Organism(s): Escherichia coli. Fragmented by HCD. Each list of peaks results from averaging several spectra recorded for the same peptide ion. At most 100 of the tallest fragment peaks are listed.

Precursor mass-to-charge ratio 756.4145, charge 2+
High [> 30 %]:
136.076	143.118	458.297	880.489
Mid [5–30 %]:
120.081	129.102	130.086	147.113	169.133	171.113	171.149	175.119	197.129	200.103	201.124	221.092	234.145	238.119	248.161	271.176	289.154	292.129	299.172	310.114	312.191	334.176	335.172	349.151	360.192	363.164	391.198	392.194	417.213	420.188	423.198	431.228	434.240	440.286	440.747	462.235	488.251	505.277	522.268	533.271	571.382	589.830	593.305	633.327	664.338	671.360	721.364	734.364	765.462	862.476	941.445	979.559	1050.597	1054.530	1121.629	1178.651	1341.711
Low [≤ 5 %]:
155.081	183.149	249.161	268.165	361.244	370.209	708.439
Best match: GIYGAAVN(+0.98)GHLPLTK (near certain, 99%)
Mods: deamidation on N8
Theoretical neutral mass: 1510.8144 Da
Matched intensity: 77%
Bond coverage: 13 of 14
Residues the ladder does not order: G1-I2
Annotated peaks:
| m/z | ion |
|---|---|
| 147.113 | y1 |
| 248.161 | y2 |
| 361.244 | y3 |
| 458.297 | y4 |
| 571.382 | y5 |
| 708.439 | y6 |
| 765.462 | y7 |
| 880.489 | y8 |
| 440.747 | y8²⁺ |
| 979.559 | y9 |
| 1050.597 | y10 |
| 1121.629 | y11 |
| 1178.651 | y12 |
| 589.830 | y12²⁺ |
| 1341.711 | y13 |
| 671.360 | y13²⁺ |
| 171.113 | b2 |
| 334.176 | b3 |
| 391.198 | b4 |
| 462.235 | b5 |
| 533.271 | b6 |
| 941.445 | b10 |
| 1054.530 | b11 |
| 129.102 | y1-H2O |
| 130.086 | y1-NH3 |
| 440.286 | y4-H2O |
| 862.476 | y8-H2O |
| 143.118 | a2 |
| 434.240 | a5 |
| 505.277 | a6 |
| 200.103 | int GAA |
| 221.092 | int YG |
| 292.129 | int YGA |
| 299.172 | int GAAV |
| 310.114 | int N(+0.98)GH |
| 312.191 | int PLT |
| 363.164 | int YGAA |
| 423.198 | int N(+0.98)GHL |
| 136.076 | imm Y |
| 249.161 | y2 iso1 |
| 392.194 | b4 iso1 |